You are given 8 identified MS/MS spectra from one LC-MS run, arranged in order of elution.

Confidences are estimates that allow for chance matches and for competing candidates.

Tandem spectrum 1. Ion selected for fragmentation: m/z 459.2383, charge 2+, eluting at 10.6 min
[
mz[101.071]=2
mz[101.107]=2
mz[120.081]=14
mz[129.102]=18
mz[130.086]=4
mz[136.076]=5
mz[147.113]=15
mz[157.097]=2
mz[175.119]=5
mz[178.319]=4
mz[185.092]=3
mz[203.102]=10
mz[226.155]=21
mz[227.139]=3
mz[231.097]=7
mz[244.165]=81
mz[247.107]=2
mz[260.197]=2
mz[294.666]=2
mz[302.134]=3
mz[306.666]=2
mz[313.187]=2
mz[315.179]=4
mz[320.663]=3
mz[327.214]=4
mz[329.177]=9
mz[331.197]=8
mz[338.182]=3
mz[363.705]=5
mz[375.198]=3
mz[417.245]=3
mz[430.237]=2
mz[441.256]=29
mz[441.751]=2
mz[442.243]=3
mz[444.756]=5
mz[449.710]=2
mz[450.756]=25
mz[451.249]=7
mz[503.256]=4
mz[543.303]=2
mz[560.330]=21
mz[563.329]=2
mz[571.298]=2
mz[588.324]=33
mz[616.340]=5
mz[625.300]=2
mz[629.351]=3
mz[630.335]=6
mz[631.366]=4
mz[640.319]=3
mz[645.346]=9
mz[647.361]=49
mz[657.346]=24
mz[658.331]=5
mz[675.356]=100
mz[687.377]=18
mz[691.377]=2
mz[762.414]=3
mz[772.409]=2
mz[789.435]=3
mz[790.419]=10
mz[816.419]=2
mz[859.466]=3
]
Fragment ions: {"y1": 175.119, "y3": 375.198, "y4": 503.256, "y5": 616.340, "y6": 687.377, "y7": 816.419, "b2": 231.097, "b3": 302.134, "a2": 203.102, "imm(Q)": 101.071}
Match: TEALQAER
Estimated confidence: probable, 85%
Also possible: TEALAEQR - unlikely, 5%
The fragments do not clearly separate these candidates.
Neutral mass: 916.462 Da

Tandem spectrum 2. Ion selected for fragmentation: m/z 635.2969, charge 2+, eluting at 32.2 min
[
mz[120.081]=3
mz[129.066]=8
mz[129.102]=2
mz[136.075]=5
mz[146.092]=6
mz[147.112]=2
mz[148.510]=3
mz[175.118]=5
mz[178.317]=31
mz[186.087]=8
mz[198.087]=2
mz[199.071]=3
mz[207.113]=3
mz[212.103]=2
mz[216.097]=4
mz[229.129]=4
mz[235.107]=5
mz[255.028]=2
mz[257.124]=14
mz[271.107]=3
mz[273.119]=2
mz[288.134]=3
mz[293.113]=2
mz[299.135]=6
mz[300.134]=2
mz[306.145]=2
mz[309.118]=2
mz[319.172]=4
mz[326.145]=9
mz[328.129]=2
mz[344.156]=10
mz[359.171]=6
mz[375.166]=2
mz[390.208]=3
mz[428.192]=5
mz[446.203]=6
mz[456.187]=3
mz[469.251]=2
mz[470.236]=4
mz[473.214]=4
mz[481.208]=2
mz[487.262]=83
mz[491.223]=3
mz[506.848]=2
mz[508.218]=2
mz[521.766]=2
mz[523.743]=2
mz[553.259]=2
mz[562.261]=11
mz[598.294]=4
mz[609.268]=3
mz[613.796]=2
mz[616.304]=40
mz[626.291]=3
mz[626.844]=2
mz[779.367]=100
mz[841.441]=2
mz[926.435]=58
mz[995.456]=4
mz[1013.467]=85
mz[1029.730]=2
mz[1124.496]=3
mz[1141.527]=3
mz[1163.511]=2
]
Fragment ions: {"y1": 175.118, "y3": 319.172, "y4": 390.208, "y5": 487.262, "y6": 616.304, "y7": 779.367, "y8": 926.435, "y9": 1013.467, "y10": 1141.527, "b2": 129.066, "b3": 257.124, "b4": 344.156, "b5": 491.223, "y5-18": 469.251, "y5-17": 470.236, "y6-18": 598.294, "y9-18": 995.456, "y10-17": 1124.496, "y10-18^2": 562.261, "b4-18": 326.145, "b5-18": 473.214, "a3": 229.129, "precursor-18^2": 626.291, "int. GQ": 186.087, "int. QS-18": 198.087, "int. SF-28": 207.113, "int. QS": 216.097, "int. SF": 235.107, "int. GQS": 273.119, "int. YE": 293.113, "imm(F)": 120.081, "imm(Y)": 136.075}
Match: AGQSFYEPAGSR
Estimated confidence: confident, 99%
Neutral mass: 1268.579 Da

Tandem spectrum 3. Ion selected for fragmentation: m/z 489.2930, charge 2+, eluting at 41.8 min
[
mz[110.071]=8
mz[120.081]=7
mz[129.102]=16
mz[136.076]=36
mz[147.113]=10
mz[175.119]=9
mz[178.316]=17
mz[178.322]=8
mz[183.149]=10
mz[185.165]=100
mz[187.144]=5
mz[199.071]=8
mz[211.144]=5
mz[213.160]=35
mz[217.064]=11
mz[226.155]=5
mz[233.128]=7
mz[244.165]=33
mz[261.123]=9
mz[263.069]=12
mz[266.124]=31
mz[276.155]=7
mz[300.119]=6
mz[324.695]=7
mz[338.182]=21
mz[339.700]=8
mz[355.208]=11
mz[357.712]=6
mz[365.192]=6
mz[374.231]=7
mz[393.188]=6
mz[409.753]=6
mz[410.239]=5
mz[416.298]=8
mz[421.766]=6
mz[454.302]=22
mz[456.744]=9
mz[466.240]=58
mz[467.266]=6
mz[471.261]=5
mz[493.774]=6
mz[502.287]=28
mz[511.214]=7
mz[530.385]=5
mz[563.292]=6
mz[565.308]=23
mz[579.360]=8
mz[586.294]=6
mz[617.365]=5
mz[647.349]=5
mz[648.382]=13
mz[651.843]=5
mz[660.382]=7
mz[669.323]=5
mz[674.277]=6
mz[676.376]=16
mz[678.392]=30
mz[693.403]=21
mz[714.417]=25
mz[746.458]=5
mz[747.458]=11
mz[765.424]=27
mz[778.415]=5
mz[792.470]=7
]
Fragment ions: {"y5": 565.308, "y7": 765.424, "b2": 213.160, "b6": 678.392, "b6^2": 339.700, "y4-18": 410.239, "y6-17": 647.349, "b6-18": 660.382, "a2": 185.165, "int. TVH": 338.182, "int. VHQ": 365.192, "int. TVHQ": 466.240, "imm(H)": 110.071}
Match: LVTVHQPIA
Estimated confidence: probable, 90%
Neutral mass: 976.571 Da
Apparently also in the isolation window: YPSDPNVNYIKR, charge 3, m/z 489.25; its peaks: y1 175.119, b2 261.123, y3 416.298, y4 579.360, b6 674.277, y5 693.403, y6 792.470

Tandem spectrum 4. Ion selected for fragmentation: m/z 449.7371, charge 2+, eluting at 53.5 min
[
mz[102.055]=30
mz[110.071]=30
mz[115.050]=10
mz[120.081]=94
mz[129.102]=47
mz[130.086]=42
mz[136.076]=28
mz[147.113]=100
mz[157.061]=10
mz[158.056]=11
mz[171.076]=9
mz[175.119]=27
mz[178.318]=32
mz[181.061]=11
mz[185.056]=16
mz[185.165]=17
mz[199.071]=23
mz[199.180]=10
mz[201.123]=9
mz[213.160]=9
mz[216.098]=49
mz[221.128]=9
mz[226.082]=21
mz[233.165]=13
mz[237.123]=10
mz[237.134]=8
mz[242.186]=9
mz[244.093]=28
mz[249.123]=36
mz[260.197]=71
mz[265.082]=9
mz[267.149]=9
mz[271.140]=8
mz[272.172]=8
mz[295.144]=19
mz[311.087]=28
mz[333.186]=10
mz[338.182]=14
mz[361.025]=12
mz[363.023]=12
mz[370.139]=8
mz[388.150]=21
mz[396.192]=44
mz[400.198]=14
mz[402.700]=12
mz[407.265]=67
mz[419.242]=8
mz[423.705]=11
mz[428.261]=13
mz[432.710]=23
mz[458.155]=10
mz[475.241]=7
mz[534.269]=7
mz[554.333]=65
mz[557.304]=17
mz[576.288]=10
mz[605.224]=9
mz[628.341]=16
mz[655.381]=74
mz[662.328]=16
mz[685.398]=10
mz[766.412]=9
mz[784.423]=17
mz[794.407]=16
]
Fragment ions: {"y1": 147.113, "y2": 260.197, "y3": 407.265, "y4": 554.333, "y5": 655.381, "y6": 784.423, "b2": 244.093, "y1-18": 129.102, "y1-17": 130.086, "y2-18": 242.186, "y6-18": 766.412, "b2-18": 226.082, "a2": 216.098, "int. TF-28": 221.128, "int. TF": 249.123, "int. FF-28": 267.149, "int. FF": 295.144, "int. TFF": 396.192, "imm(E)": 102.055, "imm(F)": 120.081}
Match: NETFFIK
Estimated confidence: confident, 99%
Neutral mass: 897.460 Da

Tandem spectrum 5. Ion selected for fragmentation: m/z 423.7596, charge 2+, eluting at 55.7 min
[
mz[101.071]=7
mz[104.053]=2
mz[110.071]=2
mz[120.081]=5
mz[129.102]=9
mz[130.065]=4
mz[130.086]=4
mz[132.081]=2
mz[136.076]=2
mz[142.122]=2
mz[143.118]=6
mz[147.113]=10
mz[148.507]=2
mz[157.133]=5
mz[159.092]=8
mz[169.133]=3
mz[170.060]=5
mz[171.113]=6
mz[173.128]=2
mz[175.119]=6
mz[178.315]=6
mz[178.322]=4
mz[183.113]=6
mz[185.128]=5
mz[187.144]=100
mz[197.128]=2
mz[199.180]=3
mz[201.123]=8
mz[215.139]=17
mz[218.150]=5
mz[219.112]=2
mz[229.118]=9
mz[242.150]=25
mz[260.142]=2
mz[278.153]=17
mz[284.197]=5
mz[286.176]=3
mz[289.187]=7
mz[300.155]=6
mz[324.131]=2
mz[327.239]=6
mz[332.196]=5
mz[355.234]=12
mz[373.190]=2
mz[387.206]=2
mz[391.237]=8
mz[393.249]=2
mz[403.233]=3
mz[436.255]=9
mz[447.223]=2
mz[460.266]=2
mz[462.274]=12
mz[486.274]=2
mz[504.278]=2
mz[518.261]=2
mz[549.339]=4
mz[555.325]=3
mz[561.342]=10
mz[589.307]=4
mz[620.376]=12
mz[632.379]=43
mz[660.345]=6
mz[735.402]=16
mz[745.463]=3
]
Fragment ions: {"y1": 147.113, "y2": 278.153, "y3": 391.237, "y4": 462.274, "y5": 561.342, "y6": 632.379, "y7": 745.463, "b2": 215.139, "b3": 286.176, "y1-18": 129.102, "y1-17": 130.086, "y2-18": 260.142, "b2-18": 197.128, "a2": 187.144, "int. AV-28": 143.118, "int. LA-28": 157.133, "int. AV": 171.113, "int. LA": 185.128, "int. AVA": 242.150, "int. LAV": 284.197, "int. LAVA": 355.234, "imm(M)": 104.053}
Match: TLAVALMK
Estimated confidence: confident, 99%
Neutral mass: 845.505 Da
Apparently also in the isolation window: LDALFAAK, charge 2, m/z 424.75; its peaks: y2 218.150, b2 229.118, y3 289.187, b3 300.155, y4 436.255, y5 549.339, y6 620.376, y7 735.402

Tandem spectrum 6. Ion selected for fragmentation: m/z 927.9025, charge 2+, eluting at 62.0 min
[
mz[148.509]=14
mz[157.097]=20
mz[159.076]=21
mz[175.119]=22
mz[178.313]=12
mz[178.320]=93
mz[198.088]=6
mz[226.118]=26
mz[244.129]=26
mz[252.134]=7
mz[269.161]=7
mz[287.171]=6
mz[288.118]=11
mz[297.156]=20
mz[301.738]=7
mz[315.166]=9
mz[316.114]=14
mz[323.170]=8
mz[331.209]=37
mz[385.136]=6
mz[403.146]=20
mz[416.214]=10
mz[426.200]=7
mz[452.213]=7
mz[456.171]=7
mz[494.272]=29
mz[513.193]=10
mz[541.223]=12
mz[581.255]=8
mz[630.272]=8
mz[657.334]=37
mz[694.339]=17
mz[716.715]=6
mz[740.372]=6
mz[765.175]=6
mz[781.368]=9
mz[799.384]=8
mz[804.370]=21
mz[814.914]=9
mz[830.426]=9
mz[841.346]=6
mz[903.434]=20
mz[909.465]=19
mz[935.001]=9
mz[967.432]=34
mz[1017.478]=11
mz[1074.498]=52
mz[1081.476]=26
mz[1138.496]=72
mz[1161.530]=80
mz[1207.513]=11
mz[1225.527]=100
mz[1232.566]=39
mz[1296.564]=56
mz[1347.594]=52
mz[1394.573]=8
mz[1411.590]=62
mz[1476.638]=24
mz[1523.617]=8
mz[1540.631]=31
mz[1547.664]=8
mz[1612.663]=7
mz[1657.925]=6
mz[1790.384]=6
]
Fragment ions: {"y1": 175.119, "y3": 331.209, "y4": 494.272, "y5": 657.334, "y6": 804.370, "y7": 967.432, "y8": 1081.476, "y9": 1138.496, "y10": 1225.527, "y11": 1296.564, "y12": 1411.590, "y13": 1540.631, "b2": 157.097, "b3": 244.129, "b4": 315.166, "b7": 630.272, "y6-64": 740.372, "y7-64": 903.434, "y8-64": 1017.478, "y9-64": 1074.498, "y10-64": 1161.530, "y10-18": 1207.513, "y11-64": 1232.566, "y12-64": 1347.594, "y12-17": 1394.573, "y13-64": 1476.638, "y13-17": 1523.617, "y14-64": 1547.664, "y15-17^2": 841.346, "b3-18": 226.118, "b4-18": 297.156, "b5-18": 426.200, "b6-18": 541.223, "a4": 287.171, "int. SA": 159.076, "int. SAE": 288.118, "int. AED": 316.114, "int. SAED": 403.146}
Match: GVSAEDASGNYM(+15.99)YYGVR
Estimated confidence: confident, 99%
Neutral mass: 1853.790 Da

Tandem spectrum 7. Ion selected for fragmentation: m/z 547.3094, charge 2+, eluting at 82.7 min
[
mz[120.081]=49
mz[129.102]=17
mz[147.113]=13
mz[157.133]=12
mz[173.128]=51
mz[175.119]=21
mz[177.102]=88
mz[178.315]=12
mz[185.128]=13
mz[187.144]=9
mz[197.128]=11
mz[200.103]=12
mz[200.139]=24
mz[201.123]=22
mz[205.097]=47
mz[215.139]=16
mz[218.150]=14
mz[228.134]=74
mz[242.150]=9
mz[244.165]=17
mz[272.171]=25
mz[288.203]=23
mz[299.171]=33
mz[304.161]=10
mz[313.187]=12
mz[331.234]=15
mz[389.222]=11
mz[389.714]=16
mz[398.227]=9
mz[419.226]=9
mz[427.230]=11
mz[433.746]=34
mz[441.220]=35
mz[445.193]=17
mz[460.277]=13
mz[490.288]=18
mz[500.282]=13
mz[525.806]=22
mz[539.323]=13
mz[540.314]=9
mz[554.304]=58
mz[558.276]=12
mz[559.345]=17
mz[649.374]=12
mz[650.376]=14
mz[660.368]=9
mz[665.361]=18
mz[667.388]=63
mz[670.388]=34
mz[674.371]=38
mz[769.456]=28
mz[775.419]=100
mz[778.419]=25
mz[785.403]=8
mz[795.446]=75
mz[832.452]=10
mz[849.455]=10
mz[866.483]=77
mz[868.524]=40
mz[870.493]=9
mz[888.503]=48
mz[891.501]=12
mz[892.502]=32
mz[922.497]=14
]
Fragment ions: {"y1": 175.119, "y2": 304.161, "y3": 441.220, "y4": 554.304, "y5": 667.388, "b2": 242.150, "b3": 313.187, "b4": 427.230, "b5": 540.314, "y5-18": 649.374}
Match: QIANLLHER
Estimated confidence: probable, 90%
Neutral mass: 1092.604 Da
Apparently also in the isolation window: GFLTDVEIAK, charge 2, m/z 546.80; its peaks: y1 147.113, b2 205.097, y2 218.150, y3 331.234, b4 419.226, y4 460.277, y5 559.345, y6 674.371, y7 775.419, y8 888.503

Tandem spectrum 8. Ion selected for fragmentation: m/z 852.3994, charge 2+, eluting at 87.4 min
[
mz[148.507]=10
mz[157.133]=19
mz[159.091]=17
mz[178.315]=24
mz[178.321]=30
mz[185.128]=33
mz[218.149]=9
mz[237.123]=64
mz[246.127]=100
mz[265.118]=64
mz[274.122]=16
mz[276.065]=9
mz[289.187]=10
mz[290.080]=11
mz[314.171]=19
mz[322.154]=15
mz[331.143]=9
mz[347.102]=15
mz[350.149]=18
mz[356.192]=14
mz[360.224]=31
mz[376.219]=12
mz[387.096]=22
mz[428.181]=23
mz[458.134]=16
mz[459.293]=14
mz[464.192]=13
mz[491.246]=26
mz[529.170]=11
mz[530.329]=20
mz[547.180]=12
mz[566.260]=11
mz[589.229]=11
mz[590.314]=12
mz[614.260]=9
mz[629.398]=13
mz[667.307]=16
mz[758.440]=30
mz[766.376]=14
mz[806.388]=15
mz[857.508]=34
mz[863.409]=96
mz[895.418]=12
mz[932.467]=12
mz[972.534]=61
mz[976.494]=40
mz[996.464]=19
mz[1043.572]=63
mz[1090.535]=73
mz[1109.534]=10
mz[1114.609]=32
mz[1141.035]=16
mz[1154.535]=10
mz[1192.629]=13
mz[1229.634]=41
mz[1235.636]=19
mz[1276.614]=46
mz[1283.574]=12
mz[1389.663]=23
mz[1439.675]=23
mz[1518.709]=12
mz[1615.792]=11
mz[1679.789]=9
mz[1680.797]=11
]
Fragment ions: {"y3": 376.219, "y4": 491.246, "y5": 590.314, "y7": 806.388, "y8": 863.409, "y9": 976.494, "y10": 1090.535, "y11": 1276.614, "y12": 1439.675, "b2": 265.118, "b3": 428.181, "b4": 614.260, "a2": 237.123, "int. YWN": 464.192, "imm(W)": 159.091}
Match: TYYWNLGSEVDTQK
Estimated confidence: confident, 99%
Neutral mass: 1702.784 Da

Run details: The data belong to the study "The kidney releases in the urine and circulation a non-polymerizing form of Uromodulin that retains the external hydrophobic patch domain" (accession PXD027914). Conditions of this sample: organism: Homo sapiens; method: Orbitrap Fusion Lumos, trypsin digest, EThcD. The protease used was trypsin. Acquired with HCD fragmentation.